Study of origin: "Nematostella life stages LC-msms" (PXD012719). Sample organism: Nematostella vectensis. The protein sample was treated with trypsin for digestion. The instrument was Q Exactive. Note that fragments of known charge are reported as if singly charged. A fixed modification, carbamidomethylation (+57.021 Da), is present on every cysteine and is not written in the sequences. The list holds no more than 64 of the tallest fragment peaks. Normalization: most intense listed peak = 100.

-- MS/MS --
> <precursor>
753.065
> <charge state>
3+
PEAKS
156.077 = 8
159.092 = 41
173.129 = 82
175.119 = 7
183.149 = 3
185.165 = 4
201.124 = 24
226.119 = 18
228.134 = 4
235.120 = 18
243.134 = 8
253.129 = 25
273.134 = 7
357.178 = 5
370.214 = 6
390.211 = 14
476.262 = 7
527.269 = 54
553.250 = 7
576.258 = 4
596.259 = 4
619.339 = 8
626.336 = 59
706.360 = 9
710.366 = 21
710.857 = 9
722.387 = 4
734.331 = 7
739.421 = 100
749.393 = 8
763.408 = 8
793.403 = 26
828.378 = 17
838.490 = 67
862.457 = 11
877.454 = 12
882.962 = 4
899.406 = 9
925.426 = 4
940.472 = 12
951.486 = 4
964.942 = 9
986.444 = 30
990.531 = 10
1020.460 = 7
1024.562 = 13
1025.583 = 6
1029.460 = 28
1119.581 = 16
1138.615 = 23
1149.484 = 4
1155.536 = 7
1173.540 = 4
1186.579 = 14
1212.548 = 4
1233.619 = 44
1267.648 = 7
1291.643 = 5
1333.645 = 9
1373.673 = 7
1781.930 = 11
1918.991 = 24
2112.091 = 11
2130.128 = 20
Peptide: GAPLHSTVNLENWVIVHTNR
Probability correct: 99%
Competing matches: nothing close
Modifications: none
Explained intensity: 64%
Bonds covered: 14 of 19
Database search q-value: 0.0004
Neutral mass: 2256.173 Da
Labelled peaks: imm(W) (159.092), int. TV-CO (173.129), y1 (175.119), int. TV (201.124), b3 (226.119), int. NL (228.134), int. LE (243.134), int. NLE (357.178), y6++ (370.214), y3 (390.211), b5 (476.262), y4 (527.269), y5 (626.336), y6 (739.421), b8 (763.408), y7 (838.490), b9 (877.454), y15-NH3++ (882.962), y16-NH3++ (951.486), b10 (990.531), y8 (1024.562), b11 (1119.581), y9 (1138.615), b12 (1233.619), y10 (1267.648), y15 (1781.930), y16 (1918.991), y18-NH3 (2112.091)